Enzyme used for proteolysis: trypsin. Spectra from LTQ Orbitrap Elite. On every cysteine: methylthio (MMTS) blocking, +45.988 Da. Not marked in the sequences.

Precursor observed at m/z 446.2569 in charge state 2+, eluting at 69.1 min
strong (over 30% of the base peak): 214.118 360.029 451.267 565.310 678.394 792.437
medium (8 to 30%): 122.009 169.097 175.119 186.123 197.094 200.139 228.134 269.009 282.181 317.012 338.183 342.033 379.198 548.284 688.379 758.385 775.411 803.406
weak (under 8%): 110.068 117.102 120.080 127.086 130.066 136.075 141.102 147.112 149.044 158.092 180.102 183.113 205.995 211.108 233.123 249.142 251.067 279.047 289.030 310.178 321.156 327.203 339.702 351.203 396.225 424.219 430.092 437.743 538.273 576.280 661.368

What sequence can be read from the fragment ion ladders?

The precursor at m/z 446.2569, charge 2+, has a neutral mass of 890.499 Da.

y series, read from the C-terminus, starting from water plus a proton (19.018):
y1 175.119: +156.101 = R
y2 338.183: +163.064 = Y
y3 451.267: +113.084 = L/I
y4 565.310: +114.043 = N
y5 678.394: +113.084 = L/I
y6 792.437: +114.043 = N
Last y -> MH+ (whole peptide): 99.07 = V

Start at 1.007 (a proton) and follow the b series from the N-terminus:
b2 214.118: +213.111 = a gap that may be G + R, or N + V (this step gives no order)
b3 327.203: +113.085 = L/I

Result: VNINLYR, 890.497 Da (calculated). The ladders do not distinguish L from I.

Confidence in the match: near certain
Assigned peaks: y1 +R 175.119; y2 +Y 338.183; y3 +L 451.267; y4 +N 565.310; y5 +I 678.394; y5^2 339.702; y6 +N 792.437; b2 +VN 214.118; b3 +I 327.203; y1-NH3 158.092; y2-NH3 321.156; y4-NH3 548.284; y5-NH3 661.368; y6-NH3 775.411; b2-NH3 197.094; b3-NH3 310.178; b4-NH3 424.219; a2 186.123; parent-NH3^2 437.743; internal NI-CO 200.139; internal NI 228.134; immonium Y 136.075